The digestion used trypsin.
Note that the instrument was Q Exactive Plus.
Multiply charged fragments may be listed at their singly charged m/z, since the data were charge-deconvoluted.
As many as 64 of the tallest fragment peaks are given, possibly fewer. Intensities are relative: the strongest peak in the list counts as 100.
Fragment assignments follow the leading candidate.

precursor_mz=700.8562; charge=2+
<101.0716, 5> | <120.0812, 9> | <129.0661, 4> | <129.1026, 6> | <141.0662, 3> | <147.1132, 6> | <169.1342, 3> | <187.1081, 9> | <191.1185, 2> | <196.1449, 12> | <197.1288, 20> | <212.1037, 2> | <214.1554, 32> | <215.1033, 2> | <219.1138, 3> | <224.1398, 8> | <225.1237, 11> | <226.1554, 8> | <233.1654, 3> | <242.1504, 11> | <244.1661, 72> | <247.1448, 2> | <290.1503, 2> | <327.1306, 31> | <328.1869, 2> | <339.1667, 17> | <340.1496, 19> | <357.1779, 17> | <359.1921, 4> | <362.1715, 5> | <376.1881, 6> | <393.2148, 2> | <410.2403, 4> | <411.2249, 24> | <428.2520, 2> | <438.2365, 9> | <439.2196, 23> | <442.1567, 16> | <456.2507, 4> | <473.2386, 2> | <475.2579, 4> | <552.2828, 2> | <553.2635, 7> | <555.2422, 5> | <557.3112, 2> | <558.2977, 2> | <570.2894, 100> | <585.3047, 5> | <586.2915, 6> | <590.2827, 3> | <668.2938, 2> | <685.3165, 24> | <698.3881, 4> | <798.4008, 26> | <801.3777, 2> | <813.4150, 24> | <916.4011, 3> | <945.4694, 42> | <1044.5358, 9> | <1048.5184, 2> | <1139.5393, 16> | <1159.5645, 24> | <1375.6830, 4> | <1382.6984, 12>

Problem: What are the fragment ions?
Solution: y5+ 570.2894, y2+ 244.1661, y8+ 945.4694, a2+ 214.1554, internal DPN 327.1306, y7+ 798.4008, b7-H2O+ 813.4150, y6+ 685.3165, y10+ 1159.5645, b4-NH3+ 439.2196, b3-NH3+ 340.1496, b3-H2O+ 339.1667, b3+ 357.1779, b10-H2O+ 1139.5393, internal DPND 442.1567, b2+ 242.1504, b2-NH3+ 225.1237, b4-H2O+ 438.2365, internal DV-CO 187.1081, y9+ 1044.5358, Imm-F 120.0812, y2-H2O+ 226.1554, b2-H2O+ 224.1398, y5-NH3+ 553.2635, internal FLD 376.1881, b5-NH3+ 586.2915, y1+ 147.1132, y1-H2O+ 129.1026, internal DVF 362.1715, a1+ 101.0716, b5-H2O+ 585.3047, b6-H2O+ 698.3881, y3+ 359.1921, b4+ 456.2507, internal LDVF 475.2579, internal DV 215.1033, y4+ 473.2386, y5-H2O+ 552.2828, internal VF 247.1448, a4+ 428.2520, internal LDV 328.1869, y6-NH3+ 668.2938, internal PN 212.1037

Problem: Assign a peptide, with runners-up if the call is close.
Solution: QLDVFLDPNDPK - 99%

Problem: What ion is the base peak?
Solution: For m/z 570.2894, the assignment is y5+: the last 5 residues (PNDPK), charge 1+.